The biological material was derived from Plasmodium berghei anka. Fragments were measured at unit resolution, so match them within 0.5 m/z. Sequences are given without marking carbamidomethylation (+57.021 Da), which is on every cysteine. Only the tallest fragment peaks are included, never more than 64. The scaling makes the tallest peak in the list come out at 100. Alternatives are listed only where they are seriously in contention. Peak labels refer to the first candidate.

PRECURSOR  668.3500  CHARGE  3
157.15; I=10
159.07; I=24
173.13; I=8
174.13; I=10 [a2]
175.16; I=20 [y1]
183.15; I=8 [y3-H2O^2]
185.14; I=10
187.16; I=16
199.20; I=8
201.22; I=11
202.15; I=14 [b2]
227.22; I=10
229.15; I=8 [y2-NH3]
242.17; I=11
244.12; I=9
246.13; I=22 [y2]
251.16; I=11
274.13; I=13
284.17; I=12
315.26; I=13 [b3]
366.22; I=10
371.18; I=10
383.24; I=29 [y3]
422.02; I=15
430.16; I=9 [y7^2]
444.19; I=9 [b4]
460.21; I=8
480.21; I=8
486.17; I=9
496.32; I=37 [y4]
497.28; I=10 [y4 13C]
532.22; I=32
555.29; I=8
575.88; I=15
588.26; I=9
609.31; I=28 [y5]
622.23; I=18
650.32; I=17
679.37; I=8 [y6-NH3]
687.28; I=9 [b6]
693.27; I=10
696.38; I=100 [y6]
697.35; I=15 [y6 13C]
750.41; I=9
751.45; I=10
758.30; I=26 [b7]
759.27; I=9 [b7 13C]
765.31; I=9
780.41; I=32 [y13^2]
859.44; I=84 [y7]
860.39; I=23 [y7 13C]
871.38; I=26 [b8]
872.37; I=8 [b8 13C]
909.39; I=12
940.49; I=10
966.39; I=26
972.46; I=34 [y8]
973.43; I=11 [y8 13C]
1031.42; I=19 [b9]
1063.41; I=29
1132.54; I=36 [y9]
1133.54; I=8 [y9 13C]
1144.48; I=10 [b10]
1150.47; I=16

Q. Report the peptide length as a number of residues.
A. Residues: 17.

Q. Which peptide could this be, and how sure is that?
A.
1) NSLEKDAICLYSLIHAR (confidence 0.99)

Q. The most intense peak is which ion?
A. The peak at m/z 696.38 is y6: the last 6 residues (SLIHAR), charge 1+.

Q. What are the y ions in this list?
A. y1, y2, y3, y4, y5, y6, y7, y8, y9 and y13.

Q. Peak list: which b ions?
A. b2, b3, b4, b6, b7, b8, b9 and b10.